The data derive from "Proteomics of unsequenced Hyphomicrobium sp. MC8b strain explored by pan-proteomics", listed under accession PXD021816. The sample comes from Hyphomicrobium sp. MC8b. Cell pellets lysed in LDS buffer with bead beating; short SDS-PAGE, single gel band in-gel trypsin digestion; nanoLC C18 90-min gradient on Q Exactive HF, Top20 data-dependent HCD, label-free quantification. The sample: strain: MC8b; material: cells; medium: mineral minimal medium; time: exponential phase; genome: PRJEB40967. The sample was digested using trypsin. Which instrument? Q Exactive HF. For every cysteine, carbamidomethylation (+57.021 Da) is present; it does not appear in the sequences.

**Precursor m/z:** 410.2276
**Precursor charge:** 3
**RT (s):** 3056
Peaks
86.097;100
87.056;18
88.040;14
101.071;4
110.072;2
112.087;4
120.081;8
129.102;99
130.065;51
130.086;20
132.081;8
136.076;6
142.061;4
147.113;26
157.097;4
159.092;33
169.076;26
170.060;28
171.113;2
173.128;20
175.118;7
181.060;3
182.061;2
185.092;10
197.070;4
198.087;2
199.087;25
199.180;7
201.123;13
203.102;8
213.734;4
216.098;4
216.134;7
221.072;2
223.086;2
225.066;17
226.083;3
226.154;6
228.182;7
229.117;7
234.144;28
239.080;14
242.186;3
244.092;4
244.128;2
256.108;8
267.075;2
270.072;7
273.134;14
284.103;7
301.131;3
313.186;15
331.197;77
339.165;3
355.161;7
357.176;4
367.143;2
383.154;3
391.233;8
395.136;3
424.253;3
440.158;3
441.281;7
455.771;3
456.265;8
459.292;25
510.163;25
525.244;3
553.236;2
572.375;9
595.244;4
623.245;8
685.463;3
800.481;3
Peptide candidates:
- NWQDLIKPSK, probability 99%
Mods: none | Calculated mass: 1227.6612 Da | Explained intensity: 61% | Cleavages seen: 8 of 9 | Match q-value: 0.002 | Precursor neutral mass: 1227.661 Da | Order not fixed by the main ion series: N1-W2
Peak assignments: 86.097 imm L/I; 87.056 a1; 88.040 imm D; 101.071 imm Q; 129.102 y1-H2O; 130.086 y1-NH3; 147.113 y1; 157.097 y3-H2O²⁺; 159.092 imm W; 185.092 internal PS; 201.123 internal DL-CO; 216.098 internal QD-CO; 216.134 y2-H2O; 226.154 internal KP; 229.117 internal DL; 234.144 y2; 242.186 internal IK; 244.092 internal QD; 273.134 a2; 284.103 b2-NH3; 301.131 b2; 313.186 y3-H2O; 331.197 y3; 357.176 internal QDL; 441.281 y4-H2O; 455.771 y8-H2O²⁺; 456.265 y8-NH3²⁺; 459.292 y4; 572.375 y5; 685.463 y6; 800.481 y7